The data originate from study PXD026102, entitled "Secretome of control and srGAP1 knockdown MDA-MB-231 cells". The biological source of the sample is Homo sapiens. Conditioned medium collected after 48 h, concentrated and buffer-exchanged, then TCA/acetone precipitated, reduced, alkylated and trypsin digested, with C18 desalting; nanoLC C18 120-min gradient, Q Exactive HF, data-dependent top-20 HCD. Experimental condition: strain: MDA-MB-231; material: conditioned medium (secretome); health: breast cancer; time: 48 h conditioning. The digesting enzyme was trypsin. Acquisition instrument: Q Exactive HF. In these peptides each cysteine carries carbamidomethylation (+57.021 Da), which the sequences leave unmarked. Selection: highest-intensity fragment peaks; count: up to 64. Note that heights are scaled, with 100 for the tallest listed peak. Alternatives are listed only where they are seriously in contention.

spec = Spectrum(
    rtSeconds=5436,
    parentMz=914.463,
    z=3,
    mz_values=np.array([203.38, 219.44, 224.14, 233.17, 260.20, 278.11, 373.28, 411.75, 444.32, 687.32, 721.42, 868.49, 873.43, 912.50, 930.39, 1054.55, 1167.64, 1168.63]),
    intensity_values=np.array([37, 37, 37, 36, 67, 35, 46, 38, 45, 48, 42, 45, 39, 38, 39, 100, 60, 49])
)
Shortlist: {"VFTNNQVSYTSWFLDAFNYAILK": 0.90}
Formula: C131H185N29O36
Monoisotopic mass: 2740.3537 Da
Explained intensity: 58%
Cleavages seen: 7 of 22
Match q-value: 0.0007
Precursor neutral mass: 2740.367 Da
Order taken from the database: V1-F13, D15-A16, N18-Y19, L22-K23
Marked peaks: 260.20 y2 | 373.28 y3 | 444.32 y4 | 721.42 y6 | 868.49 y7 | 1054.55 y9 | 1167.64 y10 | 687.32 b6-NH3 | 278.11 NY internal